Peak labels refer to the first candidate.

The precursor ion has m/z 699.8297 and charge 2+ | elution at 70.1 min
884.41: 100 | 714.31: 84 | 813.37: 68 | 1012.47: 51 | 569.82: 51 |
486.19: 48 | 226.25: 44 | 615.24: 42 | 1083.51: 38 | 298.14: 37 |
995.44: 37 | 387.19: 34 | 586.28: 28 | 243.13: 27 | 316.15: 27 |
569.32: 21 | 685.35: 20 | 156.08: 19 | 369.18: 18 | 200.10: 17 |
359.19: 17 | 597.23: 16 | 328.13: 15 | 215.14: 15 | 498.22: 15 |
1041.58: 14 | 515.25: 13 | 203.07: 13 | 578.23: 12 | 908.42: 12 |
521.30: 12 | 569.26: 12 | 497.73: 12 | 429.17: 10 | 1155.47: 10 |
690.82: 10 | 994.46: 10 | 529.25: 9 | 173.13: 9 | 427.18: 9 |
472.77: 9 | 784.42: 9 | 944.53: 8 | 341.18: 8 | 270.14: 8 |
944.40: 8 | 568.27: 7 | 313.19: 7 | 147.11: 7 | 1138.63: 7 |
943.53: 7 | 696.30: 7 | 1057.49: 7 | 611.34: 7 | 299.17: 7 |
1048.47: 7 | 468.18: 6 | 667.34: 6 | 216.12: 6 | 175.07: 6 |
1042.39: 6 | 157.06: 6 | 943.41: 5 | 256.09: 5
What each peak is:
- y1 +H, 156.08
- y3 +GD, 328.13
- y4 +T, 429.17
- y5 +G, 486.19
- y6 +E, 615.24
- y7 +V, 714.31
- y8 +V, 813.37
- y9 +A, 884.41
- b5, 515.25
- b6 +A, 586.28
- b7 +V, 685.35
- b8 +V, 784.42
- y5-H2O, 468.18
- y6-H2O, 597.23
- y7-H2O, 696.30
- y10-H2O, 995.44
- b3-NH3, 298.14
- b4-NH3, 369.18
- b5-NH3, 498.22
- b6-H2O, 568.27
- b6-NH3, 569.26
- b7-H2O, 667.34
- precursor-H2O 2+, 690.82
- int(VEGT), 387.19
Hits:
1) NSLAEAVVEGTGDH (prob. 0.99)
Elemental formula: C57H91N17O24
Precursor mass error: +1.8 ppm
Cleavages seen: 8 of 13
Observed mass: 1397.645 Da
Residues the ladder does not order: N1-E5, G12-D13

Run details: The sample comes from Arabidopsis thaliana. Recorded for this sample: strain: Col-0; genotype: wild type; material: root; treatment: abscisic acid (ABA); dose: 50 µM; time: 0 min; extract: phosphopeptide enrichment (HAMMOC). The peptides result from digestion with trypsin. The mass spectrometer used was Q Exactive, with HCD as the fragmentation method.